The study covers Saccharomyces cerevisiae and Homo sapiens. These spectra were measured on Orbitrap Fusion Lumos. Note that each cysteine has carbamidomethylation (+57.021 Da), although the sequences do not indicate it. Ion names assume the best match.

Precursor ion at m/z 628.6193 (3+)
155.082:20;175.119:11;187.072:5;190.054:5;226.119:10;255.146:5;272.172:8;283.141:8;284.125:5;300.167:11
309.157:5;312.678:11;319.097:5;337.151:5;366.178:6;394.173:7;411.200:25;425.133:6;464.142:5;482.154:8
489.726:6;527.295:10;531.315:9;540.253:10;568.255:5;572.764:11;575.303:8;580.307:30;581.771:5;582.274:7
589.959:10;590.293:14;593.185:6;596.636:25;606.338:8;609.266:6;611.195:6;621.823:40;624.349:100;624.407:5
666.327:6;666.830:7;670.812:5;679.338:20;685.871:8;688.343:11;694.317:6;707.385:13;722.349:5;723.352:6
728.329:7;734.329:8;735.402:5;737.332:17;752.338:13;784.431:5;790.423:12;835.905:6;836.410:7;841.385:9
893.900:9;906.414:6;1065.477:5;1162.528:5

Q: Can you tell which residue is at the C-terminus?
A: The residue is arginine (R).

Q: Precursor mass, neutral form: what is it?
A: Subtract 1.00728 from the m/z and multiply the result by 3: 1882.836 Da.

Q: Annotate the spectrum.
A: 175.119 = y1 +R | 272.172 = y2 +P | 527.295 = y5 +PGT | 624.349 = y6 +P | 312.678 = y6 2+ | 906.414 = y8 +TT(+79.97) | 737.332 = y13 2+ | 893.900 = y17 2+ | 155.082 = b2 +PG | 226.119 = b3 +A | 283.141 = b4 +G | 411.200 = b5 +Q | 694.317 = b8 +PGE | 841.385 = b9 +F | 489.726 = b10 2+ +H | 540.253 = b11 2+ +T | 255.146 = y2-NH3 | 606.338 = y6-H2O | 707.385 = y7-H3PO4 | 688.343 = y13-H3PO4 2+ | 728.329 = y13-H2O 2+ | 394.173 = b5-NH3 | 1162.528 = b12-H3PO4 | 581.771 = b12-H3PO4 2+ | 666.327 = a8 | 187.072 = int(GE) | 284.125 = int(PGE) | 568.255 = int(PGEFH) | 582.274 = b12-H3PO4 2+ M+1

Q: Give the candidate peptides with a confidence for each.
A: PGAGQPGEFHTT(+79.97)PPGTPR
Confidence in the match: 98%

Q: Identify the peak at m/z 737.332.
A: m/z 737.332 represents y13 2+, namely the last 13 residues (PGEFHTTPPGTPR), charge 2+.

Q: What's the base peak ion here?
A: Ion: y6. m/z: 624.349. Corresponds to the last 6 residues (PPGTPR), charge 1+.

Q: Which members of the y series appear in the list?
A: y1, y2, y5, y6, y8, y13 and y17.

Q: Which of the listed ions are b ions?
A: b2, b3, b4, b5, b8, b9, b10 and b11.